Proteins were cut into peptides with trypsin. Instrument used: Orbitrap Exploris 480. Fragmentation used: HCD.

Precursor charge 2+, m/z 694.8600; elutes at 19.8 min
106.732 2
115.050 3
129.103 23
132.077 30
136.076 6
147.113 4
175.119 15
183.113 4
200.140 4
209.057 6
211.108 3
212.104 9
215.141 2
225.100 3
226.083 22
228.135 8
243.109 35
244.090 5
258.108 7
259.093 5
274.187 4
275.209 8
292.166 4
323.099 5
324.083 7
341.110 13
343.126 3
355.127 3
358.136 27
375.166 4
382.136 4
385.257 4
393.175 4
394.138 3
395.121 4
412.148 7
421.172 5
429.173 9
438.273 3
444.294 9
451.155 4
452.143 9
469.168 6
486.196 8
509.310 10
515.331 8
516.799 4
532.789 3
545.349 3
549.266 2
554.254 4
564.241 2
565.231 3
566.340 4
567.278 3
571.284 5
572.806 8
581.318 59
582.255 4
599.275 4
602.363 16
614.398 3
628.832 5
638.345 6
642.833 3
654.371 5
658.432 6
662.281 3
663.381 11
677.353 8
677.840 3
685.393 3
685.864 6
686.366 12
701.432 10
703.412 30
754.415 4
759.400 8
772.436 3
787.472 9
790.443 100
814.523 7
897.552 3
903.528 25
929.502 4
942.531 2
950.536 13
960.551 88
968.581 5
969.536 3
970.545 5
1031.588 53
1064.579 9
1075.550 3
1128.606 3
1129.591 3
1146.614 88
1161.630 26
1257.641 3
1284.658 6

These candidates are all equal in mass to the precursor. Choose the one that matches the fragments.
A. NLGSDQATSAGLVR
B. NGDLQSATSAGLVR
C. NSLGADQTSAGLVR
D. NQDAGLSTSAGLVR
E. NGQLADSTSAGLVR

Answer: D
The b and y ions that match come to 7 for A, 6 for B, 6 for C, 16 for D and 8 for E.

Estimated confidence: near certain, 99%
Peak annotations: 175.119 [y1] | 225.100 [b2-H2O] | 226.083 [b2-NH3] | 243.109 [b2] | 274.187 [y2] | 341.110 [b3-NH3] | 358.136 [b3] | 412.148 [b4-NH3] | 429.173 [b4] | 444.294 [y4] | 469.168 [b5-NH3] | 486.196 [b5] | 515.331 [y5] | 571.284 [a6] | 582.255 [b6-NH3] | 599.275 [b6] | 602.363 [y6] | 628.832 [y13-H2O++] | 703.412 [y7] | 772.436 [y8-H2O] | 790.443 [y8] | 903.528 [y9] | 942.531 [y10-H2O] | 960.551 [y10] | 1031.588 [y11] | 1128.606 [y12-H2O] | 1129.591 [y12-NH3] | 1146.614 [y12] | 1257.641 [y13-NH3]